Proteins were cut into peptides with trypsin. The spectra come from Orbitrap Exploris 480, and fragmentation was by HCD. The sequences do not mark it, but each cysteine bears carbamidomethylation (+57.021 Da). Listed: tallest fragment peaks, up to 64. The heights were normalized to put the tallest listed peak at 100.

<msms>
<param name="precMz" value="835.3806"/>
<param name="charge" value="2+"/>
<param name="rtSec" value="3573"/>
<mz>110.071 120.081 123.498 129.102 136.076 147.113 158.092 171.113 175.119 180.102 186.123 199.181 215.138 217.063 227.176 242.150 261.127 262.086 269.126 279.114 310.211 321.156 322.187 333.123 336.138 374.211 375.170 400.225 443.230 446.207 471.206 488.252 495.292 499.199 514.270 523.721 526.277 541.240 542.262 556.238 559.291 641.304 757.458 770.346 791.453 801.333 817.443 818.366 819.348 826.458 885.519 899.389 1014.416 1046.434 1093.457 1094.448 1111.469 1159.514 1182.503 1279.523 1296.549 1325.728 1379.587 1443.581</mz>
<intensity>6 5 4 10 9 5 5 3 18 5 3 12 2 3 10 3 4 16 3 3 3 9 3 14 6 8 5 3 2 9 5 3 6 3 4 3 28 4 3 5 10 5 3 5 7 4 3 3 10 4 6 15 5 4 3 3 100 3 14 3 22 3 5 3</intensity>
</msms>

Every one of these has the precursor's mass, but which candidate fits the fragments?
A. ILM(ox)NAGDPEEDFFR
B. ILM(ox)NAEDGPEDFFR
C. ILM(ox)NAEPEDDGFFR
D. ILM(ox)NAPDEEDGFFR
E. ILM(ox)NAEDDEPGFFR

D, namely ILM(ox)NAPDEEDGFFR.

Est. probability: 0.99
Peak labels:
- y9+, 1111.469
- y4+, 526.277
- y11+, 1296.549
- y1+, 175.119
- internal M(ox)N, 262.086
- y7+, 899.389
- y10+, 1182.503
- internal M(ox)NA, 333.123
- a2+, 199.181
- b2+, 227.176
- b5+, 559.291
- internal LM(ox)NA, 446.207
- b3+, 374.211
- b5-CH4SO+, 495.292
- y5+, 641.304
- y6+, 770.346
- y8+, 1014.416
- internal LM(ox)N, 375.170
- Imm-F, 120.081
- y12-CH4SO+, 1379.587
- y1-NH3+, 158.092
- y9++, 556.238
- internal LM(ox), 261.127
- y2+, 322.187
- y9-NH3+, 1094.448
- b5-NH3+, 542.262
- y12+, 1443.581
- y11-NH3+, 1279.523
- b3-CH4SO+, 310.211
- y8-NH3++, 499.199
- y9-H2O+, 1093.457
- b4+, 488.252